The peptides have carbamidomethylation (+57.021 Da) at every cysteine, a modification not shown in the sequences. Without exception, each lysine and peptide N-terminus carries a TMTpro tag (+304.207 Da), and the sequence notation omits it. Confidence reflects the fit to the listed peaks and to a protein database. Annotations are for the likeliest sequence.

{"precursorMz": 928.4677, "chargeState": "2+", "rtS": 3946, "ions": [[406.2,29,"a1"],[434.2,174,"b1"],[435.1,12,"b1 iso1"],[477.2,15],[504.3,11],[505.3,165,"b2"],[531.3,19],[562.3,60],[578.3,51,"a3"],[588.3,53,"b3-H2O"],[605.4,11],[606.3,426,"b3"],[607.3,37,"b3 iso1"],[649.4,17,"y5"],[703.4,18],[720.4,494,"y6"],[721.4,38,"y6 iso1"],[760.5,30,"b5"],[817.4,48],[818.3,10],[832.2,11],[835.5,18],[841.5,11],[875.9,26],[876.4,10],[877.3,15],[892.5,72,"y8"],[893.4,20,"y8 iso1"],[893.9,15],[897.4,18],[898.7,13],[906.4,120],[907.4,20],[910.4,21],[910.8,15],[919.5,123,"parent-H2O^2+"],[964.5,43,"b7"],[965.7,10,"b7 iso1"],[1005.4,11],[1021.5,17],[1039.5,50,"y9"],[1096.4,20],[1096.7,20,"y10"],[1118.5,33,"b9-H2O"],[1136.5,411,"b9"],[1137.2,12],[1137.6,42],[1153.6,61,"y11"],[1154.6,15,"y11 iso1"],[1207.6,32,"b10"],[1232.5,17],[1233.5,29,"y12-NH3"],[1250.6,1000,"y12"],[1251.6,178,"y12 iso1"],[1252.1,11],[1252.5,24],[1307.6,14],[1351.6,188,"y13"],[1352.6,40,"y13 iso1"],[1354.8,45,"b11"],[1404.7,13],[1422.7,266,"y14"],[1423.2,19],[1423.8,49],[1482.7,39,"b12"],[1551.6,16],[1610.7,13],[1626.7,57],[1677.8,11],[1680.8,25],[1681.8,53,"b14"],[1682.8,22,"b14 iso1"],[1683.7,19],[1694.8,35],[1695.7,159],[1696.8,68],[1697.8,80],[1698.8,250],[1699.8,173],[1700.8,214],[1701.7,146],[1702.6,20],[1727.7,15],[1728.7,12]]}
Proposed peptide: EATPGGFGDAFQQAR, probability 0.99
PTMs: only the fixed ones
Calculated mass: 1854.9185 Da
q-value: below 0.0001
Observed mass: 1854.921 Da

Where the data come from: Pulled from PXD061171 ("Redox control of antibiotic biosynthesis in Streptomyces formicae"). Sample origin: Streptomyces formicae. Conditions of this sample: material: whole-cell biomass; medium: SFM agar; time: 5 days growth. The peptides come from proteins digested with trypsin. Acquired on Orbitrap Eclipse with CID. Fragment masses are of low resolution, good to about 0.5 m/z.